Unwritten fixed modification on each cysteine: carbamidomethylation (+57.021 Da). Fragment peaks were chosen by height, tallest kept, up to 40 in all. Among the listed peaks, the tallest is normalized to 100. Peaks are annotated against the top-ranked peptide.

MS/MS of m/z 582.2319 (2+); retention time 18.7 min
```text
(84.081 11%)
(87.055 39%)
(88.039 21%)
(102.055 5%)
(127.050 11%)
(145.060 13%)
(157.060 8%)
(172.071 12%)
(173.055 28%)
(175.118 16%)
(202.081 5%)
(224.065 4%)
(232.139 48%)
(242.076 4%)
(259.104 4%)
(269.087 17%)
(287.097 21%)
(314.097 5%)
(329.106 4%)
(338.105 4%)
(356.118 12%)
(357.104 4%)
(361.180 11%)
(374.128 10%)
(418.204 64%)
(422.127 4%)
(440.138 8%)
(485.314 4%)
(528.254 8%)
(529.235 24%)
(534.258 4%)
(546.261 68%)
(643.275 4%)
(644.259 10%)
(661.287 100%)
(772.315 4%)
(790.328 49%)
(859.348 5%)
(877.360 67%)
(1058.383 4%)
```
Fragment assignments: {"175.12": "y1 +R", "232.14": "y2 +G", "361.18": "y3 +E", "418.20": "y4 +G", "546.26": "y5 +Q", "661.29": "y6 +D", "790.33": "y7 +E", "877.36": "y8 +S", "173.06": "b2 +DG", "287.10": "b3 +N", "374.13": "b4 +S", "528.25": "y5-H2O", "529.24": "y5-NH3", "643.28": "y6-H2O", "644.26": "y6-NH3", "772.32": "y7-H2O", "859.35": "y8-H2O", "269.09": "b3-H2O", "356.12": "b4-H2O", "357.10": "b4-NH3", "88.04": "a1", "145.06": "a2", "259.10": "a3", "172.07": "GN internal", "202.08": "NS internal", "87.06": "immonium N", "102.06": "immonium E"}
Best match: DGNSEDQGEGR
ID confidence: near certain
Alternative assignments: none close
Modified residues: none | Formula: C42H66N16O23 | Monoisotopic mass: 1162.4487 Da | Explained intensity: 90% | Bond coverage: 9 of 10 | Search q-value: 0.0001 | Source protein: Protein phosphatase 1 regulatory subunit 1B (Ppp1r1b, Q6J4I0) | Residues: 175-185 | Measured neutral mass: 1162.449 Da | Stretches of unproven order: D1-G2

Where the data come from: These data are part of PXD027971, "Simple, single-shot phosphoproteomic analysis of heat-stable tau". The study's record names Macaca mulatta and Rattus norvegicus. Protease for the digest: trypsin. Acquired on Q Exactive.